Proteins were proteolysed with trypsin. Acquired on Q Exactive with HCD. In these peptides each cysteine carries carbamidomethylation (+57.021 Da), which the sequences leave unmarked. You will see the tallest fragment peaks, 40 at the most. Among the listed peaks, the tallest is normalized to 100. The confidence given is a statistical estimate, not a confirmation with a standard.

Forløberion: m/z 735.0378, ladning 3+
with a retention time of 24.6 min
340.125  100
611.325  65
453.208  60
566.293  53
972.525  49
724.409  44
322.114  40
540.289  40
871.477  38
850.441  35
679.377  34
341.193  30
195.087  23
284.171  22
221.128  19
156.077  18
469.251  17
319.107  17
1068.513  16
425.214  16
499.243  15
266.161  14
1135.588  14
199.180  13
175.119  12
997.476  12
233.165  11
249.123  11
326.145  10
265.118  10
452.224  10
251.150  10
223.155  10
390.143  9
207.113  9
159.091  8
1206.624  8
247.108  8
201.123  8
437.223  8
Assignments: [(284.171, "y2 +HK"), (341.193, "y3 +G"), (469.251, "y4 +Q"), (540.289, "y5 +A"), (611.325, "y6 +A"), (724.409, "y7 +L"), (871.477, "y8 +F"), (972.525, "y9 +T"), (1135.588, "y10 +Y"), (1206.624, "y11 +A"), (340.125, "b3 +SDH"), (453.208, "b4 +I"), (566.293, "b5 +L"), (679.377, "b6 +I"), (850.441, "b9 +GGG"), (997.476, "b10 +M(+15.99)"), (499.243, "b10++"), (1068.513, "b11 +A"), (266.161, "y2-H2O"), (452.224, "y4-NH3"), (322.114, "b3-H2O"), (425.214, "a4"), (195.087, "int(GH)"), (221.128, "int(TF-CO)"), (223.155, "int(HI-CO)"), (247.108, "int(YT-H2O)"), (249.123, "int(TF)"), (251.150, "int(HI)"), (265.118, "int(YT)"), (319.107, "int(GGGM(+15.99))")]
Rank 1: SDHILIGGGM(+15.99)AYTFLAAQGHK (almost certain)
Molecular formula: C98H151N27O29S
Calculated monoisotopic mass: 2202.0892 Da
Precursor error: +1.1 ppm
Neutral mass: 2202.092 Da
Order not fixed by the main ion series: S1-H3, H20-K21